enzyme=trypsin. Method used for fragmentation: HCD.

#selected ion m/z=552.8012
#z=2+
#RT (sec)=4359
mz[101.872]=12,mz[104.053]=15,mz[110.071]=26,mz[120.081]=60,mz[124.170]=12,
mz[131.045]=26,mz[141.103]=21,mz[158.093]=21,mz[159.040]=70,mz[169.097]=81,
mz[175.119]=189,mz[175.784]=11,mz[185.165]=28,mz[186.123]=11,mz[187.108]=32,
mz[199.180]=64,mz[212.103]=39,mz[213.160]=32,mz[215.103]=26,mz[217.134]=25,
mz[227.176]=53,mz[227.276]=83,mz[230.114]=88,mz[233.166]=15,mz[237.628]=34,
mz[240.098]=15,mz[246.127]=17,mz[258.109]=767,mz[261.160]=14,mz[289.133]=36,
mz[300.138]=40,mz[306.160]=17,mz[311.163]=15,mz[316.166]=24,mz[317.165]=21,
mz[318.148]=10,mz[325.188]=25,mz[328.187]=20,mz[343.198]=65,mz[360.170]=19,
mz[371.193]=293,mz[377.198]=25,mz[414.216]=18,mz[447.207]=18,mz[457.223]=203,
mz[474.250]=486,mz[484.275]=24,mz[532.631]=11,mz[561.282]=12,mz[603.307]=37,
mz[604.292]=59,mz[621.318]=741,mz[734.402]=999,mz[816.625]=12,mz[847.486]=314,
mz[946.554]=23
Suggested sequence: QELLWLM(ox)R
Confidence: 50%
Also possible: QELLW(ox)LMR, 40%
The peaks do not settle the modification site.
Measured neutral mass: 1103.588 Da
Explained peaks, assuming the first: 734.402: y5 | 258.109: b2 | 621.318: y4 | 847.486: y6 | 371.193: b3 | 175.119: y1 | 230.114: a2 | 343.198: a3 | 199.180: LL-CO internal | 604.292: y4-NH3 | 227.176: LL internal | 603.307: y4-H2O | 484.275: b4 | 158.093: y1-NH3 | 447.207: WLM(ox) internal | 311.163: y4 2+ | 104.053: immonium M | 240.098: b2-H2O